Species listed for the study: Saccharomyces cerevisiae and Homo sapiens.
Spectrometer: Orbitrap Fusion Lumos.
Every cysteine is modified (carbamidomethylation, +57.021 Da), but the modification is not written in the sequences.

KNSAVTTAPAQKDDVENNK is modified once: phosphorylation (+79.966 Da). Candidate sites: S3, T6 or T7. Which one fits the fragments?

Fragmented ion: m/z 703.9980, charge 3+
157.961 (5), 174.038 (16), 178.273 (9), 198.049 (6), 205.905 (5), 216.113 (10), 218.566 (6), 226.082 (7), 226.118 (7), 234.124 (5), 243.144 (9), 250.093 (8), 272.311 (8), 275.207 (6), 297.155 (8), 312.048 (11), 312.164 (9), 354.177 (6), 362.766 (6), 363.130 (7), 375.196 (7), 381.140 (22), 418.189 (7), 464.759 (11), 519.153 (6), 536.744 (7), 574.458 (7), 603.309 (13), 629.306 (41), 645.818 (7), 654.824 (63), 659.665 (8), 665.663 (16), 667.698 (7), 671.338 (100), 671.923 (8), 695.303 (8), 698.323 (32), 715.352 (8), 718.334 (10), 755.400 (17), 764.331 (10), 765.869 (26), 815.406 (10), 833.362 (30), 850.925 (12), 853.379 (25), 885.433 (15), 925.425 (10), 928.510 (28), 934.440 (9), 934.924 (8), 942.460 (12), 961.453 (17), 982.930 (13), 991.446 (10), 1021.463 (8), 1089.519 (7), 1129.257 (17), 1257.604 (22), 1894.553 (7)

The modification is placed on S3, which gives KNS[Phospho]AVTTAPAQKDDVENNK. The signal assigned to y14^2 at 765.869, y15^2 at 815.406 and y16^2 at 850.925 is compatible with S3 and not with T6. Judged by y14^2 at 765.869, y15^2 at 815.406 and y16^2 at 850.925, the fit is to S3 and not to T7.

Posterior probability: 99%
Fragment annotation: 375.20 -> y3, 603.31 -> y5, 718.33 -> y6, 833.36 -> y7, 961.45 -> y8, 1089.52 -> y9, 1257.60 -> y11, 629.31 -> y11^2, 715.35 -> y13^2, 765.87 -> y14^2, 815.41 -> y15^2, 850.93 -> y16^2, 991.45 -> y18^2, 243.14 -> b2, 853.38 -> b8, 1021.46 -> b10, 925.43 -> b17^2, 536.74 -> y9-NH3^2, 885.43 -> y17-H3PO4^2, 942.46 -> y18-H3PO4^2, 982.93 -> y18-NH3^2, 226.12 -> b2-NH3, 312.16 -> b3-H3PO4, 764.33 -> b7-H2O, 755.40 -> b8-H3PO4, 418.19 -> b8-H2O^2, 671.34 -> precursor-H3PO4^3, 698.32 -> precursor-NH3^3, 297.16 -> internal PAQ